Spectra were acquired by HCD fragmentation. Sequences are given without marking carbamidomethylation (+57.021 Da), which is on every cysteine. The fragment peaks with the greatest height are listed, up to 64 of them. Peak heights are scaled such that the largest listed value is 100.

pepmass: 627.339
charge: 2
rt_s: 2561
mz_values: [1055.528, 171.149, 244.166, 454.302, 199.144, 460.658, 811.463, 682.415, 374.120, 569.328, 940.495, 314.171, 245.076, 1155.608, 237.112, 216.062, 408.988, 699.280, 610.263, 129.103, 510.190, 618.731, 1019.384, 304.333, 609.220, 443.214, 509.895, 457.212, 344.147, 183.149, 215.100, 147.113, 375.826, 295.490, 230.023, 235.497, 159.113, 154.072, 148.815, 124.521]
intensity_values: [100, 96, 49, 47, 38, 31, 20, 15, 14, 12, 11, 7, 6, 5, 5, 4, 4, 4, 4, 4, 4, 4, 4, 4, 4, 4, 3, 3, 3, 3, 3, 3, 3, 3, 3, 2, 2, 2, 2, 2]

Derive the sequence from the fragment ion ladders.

With a charge of 2+, the precursor at m/z 627.339 amounts to 1252.663 Da as a neutral molecule.

y-ion series, C-terminus onward, starting at 19.018 (water plus a proton):
y1 147.113: +128.095 = K
y2 244.166: +97.053 = P
y4 454.302: +210.136 = maybe L/I + P; order not shown
y5 569.328: +115.026 = D
y6 682.415: +113.087 = L/I
y7 811.463: +129.048 = E
y8 940.495: +129.032 = E
y9 1055.528: +115.033 = D
Remainder from the last y ion to MH+: 198.14 = tentatively V + V

The b series goes from the N-terminus, and its starting value is a proton (1.007):
b2 199.144: +198.137 = tentatively V + V
b3 314.171: +115.027 = D
b4 443.214: +129.043 = E

So far the sequence reads [gap 198.137]DEELD[gap 210.136]PK, with masses in place of the unread parts. L = Leu or Ile.

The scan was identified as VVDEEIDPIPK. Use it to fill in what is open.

VV accounts for the 198.137 gap (calc. 198.137).
PI accounts for the 210.136 gap (calc. 210.137).
Whole peptide: calculated 1252.655 Da, measured 1252.663.

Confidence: very high
Ions assigned: y1-H2O at 129.103 | y1 at 147.113 | a2 at 171.149 | b2 at 199.144 | int. VD at 215.100 | y2 at 244.166 | int. DE at 245.076 | b3 at 314.171 | int. VDE at 344.147 | int. DEE at 374.120 | b4 at 443.214 | y4 at 454.302 | y5 at 569.328 | y6 at 682.415 | y7 at 811.463 | y8 at 940.495 | y9 at 1055.528